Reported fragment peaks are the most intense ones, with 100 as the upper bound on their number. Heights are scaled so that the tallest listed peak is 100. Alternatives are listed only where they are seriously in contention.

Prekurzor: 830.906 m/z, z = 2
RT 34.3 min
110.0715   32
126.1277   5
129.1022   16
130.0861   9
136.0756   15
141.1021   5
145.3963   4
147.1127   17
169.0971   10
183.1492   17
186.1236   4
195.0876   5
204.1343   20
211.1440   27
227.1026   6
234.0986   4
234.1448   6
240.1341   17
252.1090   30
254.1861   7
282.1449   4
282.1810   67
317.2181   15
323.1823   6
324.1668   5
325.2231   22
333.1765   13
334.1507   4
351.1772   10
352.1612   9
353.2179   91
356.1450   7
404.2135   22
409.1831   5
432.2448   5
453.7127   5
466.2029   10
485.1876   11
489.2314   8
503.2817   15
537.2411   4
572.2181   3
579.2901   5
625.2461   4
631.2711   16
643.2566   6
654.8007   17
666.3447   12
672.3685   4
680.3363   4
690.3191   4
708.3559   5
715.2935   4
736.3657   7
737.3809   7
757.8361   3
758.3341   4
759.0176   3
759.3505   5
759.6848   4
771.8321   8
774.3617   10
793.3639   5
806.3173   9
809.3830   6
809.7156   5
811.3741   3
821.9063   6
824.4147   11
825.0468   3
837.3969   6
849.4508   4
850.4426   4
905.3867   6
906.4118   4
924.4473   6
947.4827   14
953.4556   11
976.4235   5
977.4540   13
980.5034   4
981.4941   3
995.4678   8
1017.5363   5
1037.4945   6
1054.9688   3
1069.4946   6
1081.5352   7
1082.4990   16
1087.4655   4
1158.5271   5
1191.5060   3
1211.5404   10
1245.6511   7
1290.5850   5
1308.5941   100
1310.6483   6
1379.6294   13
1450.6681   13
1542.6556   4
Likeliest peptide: GGHVDLTMLGAM[+15.9949]QVSK selected as M+1 (strong)
Mods: oxidation on M12; Theoretical neutral mass: 1658.8120 Da; Intensity explained: 18%; From protein: Succinyl-CoA:3-ketoacid coenzyme A transferase 1, mitochondrial (OXCT1, P55809); Residues: 391-406; Organism: Homo sapiens; Measured neutral mass: 1659.797 Da (M+1 peak)
Fragment annotation:
110.0715 → imm(H)
129.1022 → y1-H2O
130.0861 → y1-NH3
147.1127 → y1
234.0986 → b3-H2O
234.1448 → y2
252.1090 → b3
323.1823 → a4
351.1772 → b4
466.2029 → b5
579.2901 → b6
672.3685 → y7-CH4SO
680.3363 → b7
736.3657 → y7
793.3639 → b8-H2O
811.3741 → b8
821.9063 → precursor-NH3 2+
849.4508 → y8
981.4941 → b10
1017.5363 → y10-CH4SO
1081.5352 → y10
1245.6511 → y12-CH4SO

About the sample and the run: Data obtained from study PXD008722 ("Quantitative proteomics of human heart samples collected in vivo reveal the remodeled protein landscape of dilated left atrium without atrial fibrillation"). Sample from Homo sapiens. The sample: material: right atrium biopsy; clinical group: mitral valve regurgitation; fraction: 9. Digested with trypsin. The instrument in this experiment was Q Exactive; ions were fragmented by HCD.